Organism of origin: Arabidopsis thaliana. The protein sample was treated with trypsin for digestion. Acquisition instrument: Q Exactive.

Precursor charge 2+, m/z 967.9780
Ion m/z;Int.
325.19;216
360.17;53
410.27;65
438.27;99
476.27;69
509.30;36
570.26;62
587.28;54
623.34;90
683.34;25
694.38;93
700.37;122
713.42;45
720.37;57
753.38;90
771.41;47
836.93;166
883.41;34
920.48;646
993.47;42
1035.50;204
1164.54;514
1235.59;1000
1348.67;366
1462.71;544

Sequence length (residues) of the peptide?
17 residues.

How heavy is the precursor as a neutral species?
It is 1933.941 Da, since (m/z − 1.00728) × 2 gives that value.

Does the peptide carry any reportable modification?
None to report.

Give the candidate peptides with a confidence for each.
1. FDPLNLAEDPEAFSELK | 0.99

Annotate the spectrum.
325.19 is int(PLN), 476.27 is y4, 570.26 is b5-NH3, 587.28 is b5, 623.34 is y5, 683.34 is b6-NH3, 694.38 is y6, 700.37 is b6, 771.41 is b7, 836.93 is y15 2+, 920.48 is y8, 1035.50 is y9, 1164.54 is y10, 1235.59 is y11, 1348.67 is y12, 1462.71 is y13

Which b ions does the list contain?
b5, b6 and b7.

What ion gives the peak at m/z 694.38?
The annotation at m/z 694.38 is y6, which stands for the last 6 residues (AFSELK), charge 1+.

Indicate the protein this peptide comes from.
Chlorophyll a-b binding protein 2.4, chloroplastic (LHCB2.4, Q9XF87), residues 195 to 211; number of other genes with the same peptide: 8.

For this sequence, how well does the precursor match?
The error is +5.4 ppm, given a calculated m/z of 967.9727.